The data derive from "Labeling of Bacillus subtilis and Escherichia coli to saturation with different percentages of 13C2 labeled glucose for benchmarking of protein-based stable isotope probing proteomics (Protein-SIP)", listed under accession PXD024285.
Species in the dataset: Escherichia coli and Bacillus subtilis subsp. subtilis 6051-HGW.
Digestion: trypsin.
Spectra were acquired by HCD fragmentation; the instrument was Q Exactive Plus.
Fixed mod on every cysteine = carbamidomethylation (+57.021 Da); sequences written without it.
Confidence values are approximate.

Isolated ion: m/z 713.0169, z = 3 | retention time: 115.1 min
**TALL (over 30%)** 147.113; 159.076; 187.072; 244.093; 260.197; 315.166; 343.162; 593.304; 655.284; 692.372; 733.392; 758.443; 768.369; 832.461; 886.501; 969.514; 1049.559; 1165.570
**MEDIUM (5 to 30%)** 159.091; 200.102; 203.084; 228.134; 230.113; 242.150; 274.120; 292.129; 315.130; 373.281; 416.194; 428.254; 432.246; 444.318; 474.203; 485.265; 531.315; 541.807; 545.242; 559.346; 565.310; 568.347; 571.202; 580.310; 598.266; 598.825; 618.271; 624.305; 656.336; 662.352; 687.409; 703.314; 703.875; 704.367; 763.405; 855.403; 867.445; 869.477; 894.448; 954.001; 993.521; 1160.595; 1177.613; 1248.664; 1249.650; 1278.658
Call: DAGVMAASWAQYQAQDALIK, 99%
Chemical formula: C94H145N25O30S | From protein: Phosphoenolpyruvate carboxylase (ppc, Q8X743) | Protein's organism: Escherichia coli | Order not shown by the fragments: D1-A2, A7-S8
Marked peaks: {"244.09": "b_3", "260.20": "y_2", "343.16": "b_4", "758.44": "y_7", "1049.56": "y_9", "187.07": "b_2", "159.08": "a_2", "147.11": "y_1", "315.17": "a_4", "886.50": "y_8", "1248.66": "y_11", "687.41": "y_6", "159.09": "W immonium", "1177.61": "y_10", "274.12": "SW internal", "869.48": "y_8-NH3", "559.35": "y_5", "444.32": "y_4", "230.11": "AAS internal", "200.10": "AQ internal", "292.13": "QY internal", "1160.60": "y_10-NH3", "545.24": "b_6", "703.31": "b_8", "416.19": "AASW internal", "474.20": "b_5", "373.28": "y_3", "580.31": "y_10-H2O^2", "598.27": "b_7-H2O", "203.08": "MA internal", "315.13": "AQD internal", "228.13": "AGV internal"}